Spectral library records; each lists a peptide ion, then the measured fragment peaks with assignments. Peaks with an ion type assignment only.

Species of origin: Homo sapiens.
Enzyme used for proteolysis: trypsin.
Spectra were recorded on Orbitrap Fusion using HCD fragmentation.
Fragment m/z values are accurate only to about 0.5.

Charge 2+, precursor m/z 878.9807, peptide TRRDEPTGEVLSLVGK
129.1 [20] [y1-H2O]
147.2 [7] [y1]
186.1 [18] [y2-H2O]
204.1 [16] [y2]
241.2 [8] [b2-NH3]
285.2 [19] [y3-H2O]
303.3 [11] [y3]
398.3 [7] [y4-H2O]
416.3 [8] [y4]
503.2 [9] [y5]
529.3 [31] [b4]
530.2 [8] [b4 13C]
627.9 [13] [b11^2]
641.4 [8] [b5-NH3]
658.4 [8] [b5]
671.5 [13] [b12^2]
715.4 [11] [y7]
728.2 [21] [b13^2]
777.5 [35] [b14^2]
870.3 [100] [precursor-H2O^2]
1099.7 [13] [y11]
1100.7 [10] [y11 13C]
1228.7 [16] [y12]
Certainty: confident, 99%

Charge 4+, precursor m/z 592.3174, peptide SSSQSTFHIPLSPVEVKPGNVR
147.1 [39] [a2]
175.1 [32] [y1 or b2]
244.2 [8] [b3-H2O]
271.7 [7] [y5^2]
335.8 [11] [y6^2]
385.4 [5] [y7^2]
445.4 [8] [y4]
464.7 [14] [y13^3]
542.3 [57] [y5]
543.3 [20] [y5 13C]
548.0 [31] [y15^3 or y10^2]
659.9 [19] [y18^3]
670.4 [23] [y6]
696.6 [100] [y13^2]
731.7 [34] [y20^3 or b21^3]
769.5 [10] [y7]
821.7 [6] [y15^2]
898.5 [13] [y8]
899.5 [6] [y8 13C]
958.4 [19] [b9-NH3]
959.4 [5] [b9-NH3 13C]
975.4 [4] [b9]
997.6 [4] [y9]
998.6 [3] [y9 13C]
1094.6 [13] [y10]
1095.6 [6] [y10 13C]
1181.6 [3] [y11]
1182.6 [3] [y11 13C]
1294.7 [2] [y12]
1391.8 [4] [y13]
1392.7 [3] [y13 13C]
Certainty: confident, 99%

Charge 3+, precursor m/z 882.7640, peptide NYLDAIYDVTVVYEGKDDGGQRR
136.1 [23] [imm Y]
175.2 [9] [y1]
250.1 [70] [a2]
261.1 [37] [b2-NH3]
278.1 [29] [b2]
373.3 [6] [b3-H2O]
374.2 [21] [b3-NH3]
375.2 [8] [b3-NH3 13C]
391.2 [24] [b3]
392.2 [7] [b3 13C]
489.3 [11] [b4-NH3]
506.3 [7] [b4]
573.4 [16] [y5]
574.4 [6] [y5 13C]
577.3 [8] [b5]
688.3 [10] [y6]
790.6 [12] [y14^2 or y21^3]
840.2 [22] [y15^2]
897.7 [21] [y16^2]
979.2 [78] [y17^2]
1035.8 [41] [y18^2]
1071.2 [47] [y19^2]
1128.7 [100] [y20^2]
1185.4 [86] [y21^2]
Certainty: confident, 99%

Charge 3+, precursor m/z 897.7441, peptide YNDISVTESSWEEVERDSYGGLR
136.1 [30] [imm Y]
159.1 [4] [imm W]
175.1 [7] [y1]
261.1 [6] [b2-NH3]
278.1 [14] [b2]
376.1 [6] [b3-NH3]
393.2 [41] [b3]
394.1 [9] [b3 13C]
478.3 [8] [a4]
506.3 [3] [b4]
593.2 [3] [b5]
652.4 [4] [y6]
798.6 [4] [y13^2]
885.7 [15] [y15^2]
923.5 [3] [y8]
950.2 [16] [y16^2]
1000.7 [56] [y17^2]
1050.2 [32] [y18^2]
1093.7 [100] [y19^2]
1134.6 [2] [y10-NH3]
1150.3 [18] [y20^2]
1207.8 [25] [y21^2]
1280.7 [4] [y11]
Certainty: confident, 99%

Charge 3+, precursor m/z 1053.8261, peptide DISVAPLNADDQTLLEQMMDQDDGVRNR
175.1 [8] [y1]
201.2 [27] [a2]
211.1 [6] [b2-H2O]
229.1 [16] [b2]
298.2 [39] [b3-H2O]
301.2 [6] [y5^2]
316.2 [15] [b3]
397.2 [28] [b4-H2O]
415.2 [9] [b4]
480.2 [6] [y8^2]
486.3 [11] [b5]
601.3 [18] [y5]
716.4 [6] [y6]
892.4 [21] [y23^3]
910.6 [6] [y15^2]
959.5 [8] [y8]
1024.8 [10] [y17^2]
1082.7 [11] [y18^2]
1232.7 [23] [y21^2]
1289.3 [7] [y22^2]
1328.8 [10] [y23-H2O^2]
1337.9 [100] [y23^2]
1373.3 [36] [y24^2]
1466.2 [7] [y26^2]
Certainty: confident, 99%